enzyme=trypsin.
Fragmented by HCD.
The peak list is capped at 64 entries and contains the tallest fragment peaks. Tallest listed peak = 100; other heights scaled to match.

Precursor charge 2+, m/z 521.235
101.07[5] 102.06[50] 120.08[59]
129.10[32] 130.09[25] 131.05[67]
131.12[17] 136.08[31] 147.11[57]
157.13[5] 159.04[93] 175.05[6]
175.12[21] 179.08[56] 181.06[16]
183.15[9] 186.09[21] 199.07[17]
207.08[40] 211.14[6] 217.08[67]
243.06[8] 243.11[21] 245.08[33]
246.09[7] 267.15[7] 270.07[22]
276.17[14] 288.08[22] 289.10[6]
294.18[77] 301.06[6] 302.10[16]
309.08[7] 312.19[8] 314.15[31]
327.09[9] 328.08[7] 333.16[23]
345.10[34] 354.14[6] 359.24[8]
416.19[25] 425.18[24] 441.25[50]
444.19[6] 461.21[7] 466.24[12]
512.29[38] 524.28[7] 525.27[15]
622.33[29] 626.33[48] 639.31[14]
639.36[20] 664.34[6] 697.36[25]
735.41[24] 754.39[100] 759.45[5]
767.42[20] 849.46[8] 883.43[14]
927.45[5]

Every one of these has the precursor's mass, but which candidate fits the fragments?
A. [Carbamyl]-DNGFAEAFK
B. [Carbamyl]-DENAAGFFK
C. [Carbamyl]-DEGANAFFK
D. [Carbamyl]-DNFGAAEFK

Option C, [Carbamyl]-DEGANAFFK. Matched b and y fragment ions: 4 for A, 7 for B, 11 for C and 4 for D.

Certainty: 0.90
Assignments: 754.39: y7 | 159.04: b1 | 294.18: y2 | 131.05: a1 | 120.08: imm F | 147.11: y1 | 441.25: y3 | 102.06: imm E | 626.33: y5 | 512.29: y4 | 345.10: b3 | 129.10: y1-H2O | 314.15: internal-GANA | 697.36: y6 | 130.09: y1-NH3 | 333.16: internal-NAF | 288.08: b2 | 270.07: b2-H2O | 186.09: internal-AN | 243.11: internal-GAN | 276.17: y2-H2O | 883.43: y8 | 327.09: b3-H2O